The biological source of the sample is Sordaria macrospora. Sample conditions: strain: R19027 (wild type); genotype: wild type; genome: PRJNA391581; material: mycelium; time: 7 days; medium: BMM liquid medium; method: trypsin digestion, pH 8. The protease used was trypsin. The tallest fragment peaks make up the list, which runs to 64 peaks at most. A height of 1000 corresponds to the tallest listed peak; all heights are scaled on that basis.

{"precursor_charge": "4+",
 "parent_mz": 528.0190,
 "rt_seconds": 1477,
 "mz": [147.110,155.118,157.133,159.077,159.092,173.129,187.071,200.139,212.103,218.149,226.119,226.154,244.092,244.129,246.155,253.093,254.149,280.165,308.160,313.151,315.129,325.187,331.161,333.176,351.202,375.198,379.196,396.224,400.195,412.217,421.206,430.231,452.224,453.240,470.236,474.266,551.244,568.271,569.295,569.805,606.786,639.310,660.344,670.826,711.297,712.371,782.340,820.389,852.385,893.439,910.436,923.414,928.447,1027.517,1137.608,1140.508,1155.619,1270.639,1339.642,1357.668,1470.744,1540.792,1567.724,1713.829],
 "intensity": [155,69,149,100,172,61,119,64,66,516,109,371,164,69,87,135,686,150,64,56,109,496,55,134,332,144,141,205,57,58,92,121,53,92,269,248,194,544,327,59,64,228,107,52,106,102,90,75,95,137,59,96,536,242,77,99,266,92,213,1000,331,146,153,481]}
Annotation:
| m/z | ion |
|---|---|
| 159.08 | int(DA-CO) |
| 187.07 | int(DA) |
| 200.14 | y2-H2O |
| 218.15 | y2 |
| 226.15 | a2 |
| 244.09 | int(EN) |
| 244.13 | int(DK) |
| 253.09 | int(HD) |
| 254.15 | b2 |
| 308.16 | b3-NH3 |
| 313.15 | int(SDK-H2O) |
| 315.13 | int(AAGD) |
| 325.19 | b3 |
| 331.16 | int(SDK) |
| 333.18 | y3 |
| 379.20 | b4-NH3 |
| 396.22 | b4 |
| 421.21 | y7++ |
| 430.23 | int(SDKV) |
| 452.22 | y4-H2O |
| 453.24 | b5 |
| 470.24 | y4 |
| 551.24 | b6-NH3 |
| 568.27 | b6 |
| 569.30 | y10-H2O++ |
| 639.31 | b7 |
| 670.83 | y12-NH3++ |
| 712.37 | y6 |
| 820.39 | y15-NH3++ |
| 910.44 | y8-H2O |
| 928.45 | y8 |
| 1027.52 | y9 |
| 1137.61 | y10-H2O |
| 1155.62 | y10 |
| 1270.64 | y11 |
| 1339.64 | y12-H2O |
| 1357.67 | y12 |
| 1470.74 | y13 |
| 1713.83 | y16 |
Best candidate: (+26.02)-LNAAGDAISDKVSENKHDAK
Match probability: 90%
Other candidates: none
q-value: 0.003
Precursor neutral mass: 2108.047 Da
Order not fixed by the main ion series: L1-N2, N15-K16, A19-K20